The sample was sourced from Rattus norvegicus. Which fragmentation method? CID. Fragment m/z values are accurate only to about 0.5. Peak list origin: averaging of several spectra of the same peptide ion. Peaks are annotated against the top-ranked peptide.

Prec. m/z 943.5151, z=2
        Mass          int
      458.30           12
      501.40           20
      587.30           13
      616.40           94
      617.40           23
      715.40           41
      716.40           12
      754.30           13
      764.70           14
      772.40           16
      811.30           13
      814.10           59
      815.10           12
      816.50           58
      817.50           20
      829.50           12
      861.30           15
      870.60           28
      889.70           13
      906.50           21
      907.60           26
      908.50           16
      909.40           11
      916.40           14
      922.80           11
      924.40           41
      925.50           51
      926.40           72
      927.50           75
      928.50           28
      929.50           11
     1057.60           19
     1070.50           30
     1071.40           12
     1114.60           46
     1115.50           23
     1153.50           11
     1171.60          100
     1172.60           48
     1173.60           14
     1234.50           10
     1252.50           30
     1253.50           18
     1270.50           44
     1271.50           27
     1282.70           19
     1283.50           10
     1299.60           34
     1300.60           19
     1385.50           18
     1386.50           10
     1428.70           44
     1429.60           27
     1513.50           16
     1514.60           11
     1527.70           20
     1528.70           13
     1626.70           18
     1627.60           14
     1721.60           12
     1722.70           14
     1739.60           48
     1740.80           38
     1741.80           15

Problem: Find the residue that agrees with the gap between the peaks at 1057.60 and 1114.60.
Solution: The separation is 57.00, consistent with glycine (G) at residue mass 57.02.

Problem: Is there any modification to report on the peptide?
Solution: No modifications to list.

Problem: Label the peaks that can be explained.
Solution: 501.40 is y4, 616.40 is y5, 816.50 is y7, 1057.60 is y9, 1114.60 is y10, 1171.60 is y11, 1299.60 is y12, 1428.70 is y13, 1527.70 is y14, 764.70 is y14++, 814.10 is y15++, 458.30 is b5, 587.30 is b6, 772.40 is b8, 829.50 is b9, 1070.50 is b11, 1270.50 is b13, 1385.50 is b14, 1282.70 is y12-NH3, 754.30 is b8-H2O, 811.30 is b9-H2O, 924.40 is b10-H2O, 1153.50 is b12-H2O, 715.40 is y6 or b7, 1626.70 is b16 or y15, 617.40 is y5 13C, 817.50 is y7 13C, 1071.40 is b11 13C, 1115.50 is y10 13C, 1172.60 is y11 13C, 1271.50 is b13 13C, 1283.50 is y12-NH3 13C, 1300.60 is y12 13C, 1386.50 is b14 13C, 1429.60 is y13 13C, 1528.70 is y14 13C

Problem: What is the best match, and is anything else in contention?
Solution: STAVVEQGGIQTVDQLIK
Confidence in the match: secure, 99%
Alternatives: n/a

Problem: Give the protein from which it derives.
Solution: Programmed cell death 6-interacting protein (Pdcd6ip, Q9QZA2), residues 426 to 443.

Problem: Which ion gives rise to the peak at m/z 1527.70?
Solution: m/z 1527.70 is due to y14, that is, the last 14 residues (VEQGGIQTVDQLIK), charge 1+.

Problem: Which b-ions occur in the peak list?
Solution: b5, b6, b8, b9, b11, b13 and b14.